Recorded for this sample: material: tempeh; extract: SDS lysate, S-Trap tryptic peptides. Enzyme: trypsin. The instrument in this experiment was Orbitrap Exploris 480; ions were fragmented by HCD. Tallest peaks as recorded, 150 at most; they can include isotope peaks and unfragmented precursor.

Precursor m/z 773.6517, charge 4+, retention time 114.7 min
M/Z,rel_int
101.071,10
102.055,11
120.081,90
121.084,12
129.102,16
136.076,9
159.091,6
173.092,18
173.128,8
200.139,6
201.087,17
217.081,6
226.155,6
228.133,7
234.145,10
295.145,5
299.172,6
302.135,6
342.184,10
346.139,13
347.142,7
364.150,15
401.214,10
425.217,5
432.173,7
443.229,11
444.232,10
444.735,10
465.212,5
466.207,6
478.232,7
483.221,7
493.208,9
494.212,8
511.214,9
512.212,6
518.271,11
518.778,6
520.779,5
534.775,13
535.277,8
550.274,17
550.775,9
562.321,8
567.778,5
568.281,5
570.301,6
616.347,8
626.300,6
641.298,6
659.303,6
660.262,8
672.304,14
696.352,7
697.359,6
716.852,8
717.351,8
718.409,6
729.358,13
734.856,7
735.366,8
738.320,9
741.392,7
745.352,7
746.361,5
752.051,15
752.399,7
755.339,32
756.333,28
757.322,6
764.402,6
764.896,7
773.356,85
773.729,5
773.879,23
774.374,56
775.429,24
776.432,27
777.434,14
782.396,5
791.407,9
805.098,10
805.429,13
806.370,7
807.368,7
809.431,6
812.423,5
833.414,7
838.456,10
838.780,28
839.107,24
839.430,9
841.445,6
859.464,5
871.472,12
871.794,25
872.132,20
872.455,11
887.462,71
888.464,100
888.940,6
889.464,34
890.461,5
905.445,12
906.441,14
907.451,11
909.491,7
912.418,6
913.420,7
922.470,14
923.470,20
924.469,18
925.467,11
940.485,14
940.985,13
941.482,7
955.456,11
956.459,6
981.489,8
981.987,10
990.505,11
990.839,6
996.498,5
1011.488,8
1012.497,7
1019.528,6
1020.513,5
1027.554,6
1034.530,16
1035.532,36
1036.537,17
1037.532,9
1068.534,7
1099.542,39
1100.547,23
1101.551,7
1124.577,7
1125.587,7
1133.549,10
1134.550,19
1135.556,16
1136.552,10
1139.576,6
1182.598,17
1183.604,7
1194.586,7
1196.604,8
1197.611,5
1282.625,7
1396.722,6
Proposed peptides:
- TNDRPSIGNLAGANSLLNALPEEVIQHTF, probable, 90%
Modifications: none; Cleavages seen: 8 of 28; Peptide ends: one end was not made by the enzyme; Stretches of unproven order: T1-N9, A13-S15, L17-A19, P21-F29
Fragment annotation: {"1099.542": "y9", "550.274": "y9²⁺", "955.456": "b9", "478.232": "b9²⁺", "1068.534": "b10", "534.775": "b10²⁺", "1139.576": "b11", "570.301": "b11²⁺", "1196.604": "b12", "734.856": "b15²⁺", "791.407": "b16²⁺", "940.485": "b19²⁺", "782.396": "b16-H2O²⁺", "839.430": "b17-NH3²⁺", "101.071": "imm(Q)", "102.055": "imm(E)", "120.081": "imm(F)", "121.084": "imm(F)+i", "535.277": "b10²⁺+i", "550.775": "y9²⁺+i", "940.985": "b19²⁺+i", "941.482": "b19²⁺+2i", "956.459": "b9+i", "1100.547": "y9+i", "1101.551": "y9+2i", "1197.611": "b12+i"}